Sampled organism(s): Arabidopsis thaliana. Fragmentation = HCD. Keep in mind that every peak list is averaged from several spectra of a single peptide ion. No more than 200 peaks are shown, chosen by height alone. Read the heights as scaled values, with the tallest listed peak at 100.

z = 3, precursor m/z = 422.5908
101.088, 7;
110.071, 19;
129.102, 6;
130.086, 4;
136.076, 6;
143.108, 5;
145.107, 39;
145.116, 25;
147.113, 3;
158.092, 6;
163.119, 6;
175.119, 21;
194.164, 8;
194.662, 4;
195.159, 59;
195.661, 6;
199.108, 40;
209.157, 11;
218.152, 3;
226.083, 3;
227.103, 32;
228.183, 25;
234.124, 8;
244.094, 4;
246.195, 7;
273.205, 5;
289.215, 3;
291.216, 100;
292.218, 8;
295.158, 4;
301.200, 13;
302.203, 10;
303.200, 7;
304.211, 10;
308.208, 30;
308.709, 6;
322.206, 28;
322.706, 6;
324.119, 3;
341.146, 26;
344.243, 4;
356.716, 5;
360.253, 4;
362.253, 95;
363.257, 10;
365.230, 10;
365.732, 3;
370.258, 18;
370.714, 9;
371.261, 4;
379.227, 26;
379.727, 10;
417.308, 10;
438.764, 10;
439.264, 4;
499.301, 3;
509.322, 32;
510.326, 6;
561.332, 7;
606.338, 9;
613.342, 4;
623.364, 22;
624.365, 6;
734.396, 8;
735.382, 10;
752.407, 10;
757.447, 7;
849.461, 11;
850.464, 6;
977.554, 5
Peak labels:
- 291.216: y1
- 362.253: y2
- 509.322: y3
- 623.364: y4
- 752.407: y5
- 849.461: y6
- 417.308: b1
- 209.157: b1 2+
- 322.206: b3 2+
- 757.447: b4
- 379.227: b4 2+
- 273.205: y1-H2O
- 344.243: y2-H2O
- 606.338: y4-NH3
- 734.396: y5-H2O
- 735.382: y5-NH3
- 370.714: b4-NH3 2+
- 199.108: internal-PE-CO
- 226.083: internal-EN-H2O
- 227.103: internal-PE
- 244.094: internal-EN
- 341.146: internal-PEN
- 145.107: cleaved tag
- 292.218: y1 iso1
- 322.706: b3 2+ iso1
- 363.257: y2 iso1
- 379.727: b4 2+ iso1
- 510.326: y3 iso1
- 624.365: y4 iso1
- 850.464: y6 iso1
ID: (itraq4)-K(itraq4)PENFAK(itraq4) (confidence 0.99)
Theoretical neutral mass: 1264.7505 Da
Explained intensity: 60%
Backbone bonds with an ion: 6 of 6
Protein match: Chlorophyll a-b binding protein CP26, chloroplastic (LHCB5, Q9XF89)
Position in protein: 103-109
Residues whose order the peaks leave open: none